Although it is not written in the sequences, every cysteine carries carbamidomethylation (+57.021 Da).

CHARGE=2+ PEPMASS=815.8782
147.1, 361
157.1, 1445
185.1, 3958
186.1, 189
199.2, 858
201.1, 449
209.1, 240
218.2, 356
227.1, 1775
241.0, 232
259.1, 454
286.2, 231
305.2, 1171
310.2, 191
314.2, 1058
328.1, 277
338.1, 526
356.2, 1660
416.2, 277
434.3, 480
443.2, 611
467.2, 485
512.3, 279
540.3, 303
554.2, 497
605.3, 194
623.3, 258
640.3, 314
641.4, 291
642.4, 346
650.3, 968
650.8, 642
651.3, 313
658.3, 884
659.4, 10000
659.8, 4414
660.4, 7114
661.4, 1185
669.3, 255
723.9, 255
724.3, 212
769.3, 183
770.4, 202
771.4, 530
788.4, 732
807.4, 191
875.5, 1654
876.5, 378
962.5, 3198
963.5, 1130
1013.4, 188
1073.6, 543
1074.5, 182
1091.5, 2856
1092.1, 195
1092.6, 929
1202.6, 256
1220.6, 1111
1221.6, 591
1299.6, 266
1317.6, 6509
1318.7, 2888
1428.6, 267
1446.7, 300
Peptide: LAEPEESSQPEESAK
Confidence: 99%
Runners-up: none close
Chemical formula: C67H107N17O30
Error: +3.0 ppm
Cleavages seen: 12 of 14
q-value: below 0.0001
Source protein: Cytochrome b/b6 domain (Nmar_1543, A9A4Y5)
Protein's organism: Nitrosopumilus maritimus
Observed mass: 1629.742 Da
Residues whose order the peaks leave open: L1-A2, P10-E11
Peak annotations:
y1	147.1
y2	218.2
y3	305.2
y4	434.3
y6	660.4
y7	788.4
y8	875.5
y9	962.5
y10	1091.5
y11	1220.6
y12	1317.6
y12^2	659.4
y13	1446.7
y13^2	723.9
b2	185.1
b3	314.2
b5	540.3
b6	669.3
y2-NH3	201.1
y4-H2O	416.2
y6-H2O	642.4
y7-H2O	770.4
y7-NH3	771.4
y10-H2O	1073.6
y11-H2O	1202.6
y12-H2O	1299.6
y12-H2O^2	650.3
y13-H2O	1428.6
a2	157.1
a3	286.2
a5	512.3
y6 M+1	661.4
y8 M+1	876.5
y9 M+1	963.5
y11 M+1	1221.6
y12 M+1	1318.7

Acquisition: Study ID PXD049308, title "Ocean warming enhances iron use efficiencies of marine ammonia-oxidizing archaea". Organism: Nitrosopumilus maritimus SCM1. Conditions of this sample: strain: SCM1; material: whole cells; medium: trace metal clean medium with 1 mM ammonia. The peptides come from proteins digested with trypsin. Measurements were performed with Orbitrap Fusion as the instrument. Fragment m/z values are accurate only to about 0.5.